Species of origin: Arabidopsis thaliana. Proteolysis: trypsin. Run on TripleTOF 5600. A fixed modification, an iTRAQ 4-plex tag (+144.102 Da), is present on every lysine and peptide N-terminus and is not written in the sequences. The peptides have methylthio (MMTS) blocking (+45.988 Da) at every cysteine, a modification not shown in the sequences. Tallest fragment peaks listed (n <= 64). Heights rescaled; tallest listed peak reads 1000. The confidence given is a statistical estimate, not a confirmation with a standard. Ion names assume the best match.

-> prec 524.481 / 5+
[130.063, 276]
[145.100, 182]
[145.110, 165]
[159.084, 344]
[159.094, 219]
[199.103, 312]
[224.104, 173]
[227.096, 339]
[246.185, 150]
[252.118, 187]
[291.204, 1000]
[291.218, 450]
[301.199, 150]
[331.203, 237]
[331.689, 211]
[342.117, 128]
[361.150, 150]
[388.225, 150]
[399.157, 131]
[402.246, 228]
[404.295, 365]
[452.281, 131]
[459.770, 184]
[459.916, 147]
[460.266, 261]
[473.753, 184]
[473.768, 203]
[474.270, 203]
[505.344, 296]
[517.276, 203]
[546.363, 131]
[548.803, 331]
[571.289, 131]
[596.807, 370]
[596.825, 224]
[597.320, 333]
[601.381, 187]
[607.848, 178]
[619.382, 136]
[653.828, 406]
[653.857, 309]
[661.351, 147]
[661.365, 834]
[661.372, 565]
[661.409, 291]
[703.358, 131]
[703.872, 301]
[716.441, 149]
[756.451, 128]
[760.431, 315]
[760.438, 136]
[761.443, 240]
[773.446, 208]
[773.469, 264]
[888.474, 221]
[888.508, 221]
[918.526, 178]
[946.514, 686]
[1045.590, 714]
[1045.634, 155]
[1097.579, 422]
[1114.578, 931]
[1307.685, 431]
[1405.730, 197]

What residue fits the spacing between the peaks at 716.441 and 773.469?
A difference of 57.028 is observed; it matches glycine (G), residue mass 57.021.

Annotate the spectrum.
145.110  whole tag
159.094  immonium W
291.218  y1
361.150  int. VM[+15.9949]N
404.295  y2
473.768  b5++
474.270  b5++ iso1
505.344  y3
596.825  b7++
601.381  y4-H2O
619.382  y4
653.828  b8++
661.372  b3
703.358  b9++
716.441  y5
756.451  y6-NH3
760.438  b4
773.469  y6
888.474  y7
918.526  a5
946.514  b5
1045.590  b6
1097.579  y9-NH3
1114.578  y9
1405.730  b9

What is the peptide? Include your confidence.
EKDVWVM[+15.9949]NVVPEDGPNTLK
Conf.: high, 99%
Other contenders: none found